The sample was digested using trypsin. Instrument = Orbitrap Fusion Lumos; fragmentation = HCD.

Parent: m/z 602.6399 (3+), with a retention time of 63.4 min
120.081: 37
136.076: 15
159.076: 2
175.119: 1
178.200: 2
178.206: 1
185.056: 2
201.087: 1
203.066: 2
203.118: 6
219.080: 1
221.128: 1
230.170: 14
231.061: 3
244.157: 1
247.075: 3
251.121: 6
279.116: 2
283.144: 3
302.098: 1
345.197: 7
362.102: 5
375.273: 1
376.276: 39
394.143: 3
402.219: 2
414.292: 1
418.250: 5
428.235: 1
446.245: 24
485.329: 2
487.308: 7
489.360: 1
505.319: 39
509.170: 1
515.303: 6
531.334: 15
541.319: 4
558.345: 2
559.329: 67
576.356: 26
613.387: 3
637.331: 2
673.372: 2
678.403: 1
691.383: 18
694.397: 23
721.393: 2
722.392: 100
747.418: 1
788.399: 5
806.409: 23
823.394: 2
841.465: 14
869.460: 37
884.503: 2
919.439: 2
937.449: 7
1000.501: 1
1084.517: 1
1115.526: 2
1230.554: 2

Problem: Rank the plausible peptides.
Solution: [TMT6plex]-DTLYFMDDAEK[TMT6plex] (0.99)

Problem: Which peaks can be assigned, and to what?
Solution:
immonium F 120.081
immonium Y 136.076
internal-AE 201.087
internal-DD-CO 203.066
internal-MD-CO 219.080
whole tag 230.170
internal-DD 231.061
y2-H2O(2+) 244.157
internal-MD 247.075
internal-FM-CO 251.121
internal-FM 279.116
internal-DDA 302.098
b1 345.197
internal-MDD 362.102
y1 376.276
internal-FMD 394.143
a2 418.250
b2-H2O 428.235
b2 446.245
y2-H2O 487.308
y2 505.319
internal-FMDD 509.170
a3 531.334
b3-H2O 541.319
y3-H2O 558.345
b3 559.329
y3 576.356
y4-H2O 673.372
y4 691.383
a4 694.397
b4 722.392
y5-H2O 788.399
y5 806.409
a5 841.465
b5 869.460
y6-H2O 919.439
y6 937.449
b6 1000.501
y7 1084.517
b7 1115.526
b8 1230.554

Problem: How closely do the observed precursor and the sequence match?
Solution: The calculated m/z comes out at 602.6392, for an error of +1.1 ppm.

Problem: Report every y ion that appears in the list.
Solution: y1, y2, y3, y4, y5, y6 and y7.

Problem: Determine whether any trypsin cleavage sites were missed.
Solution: There are none.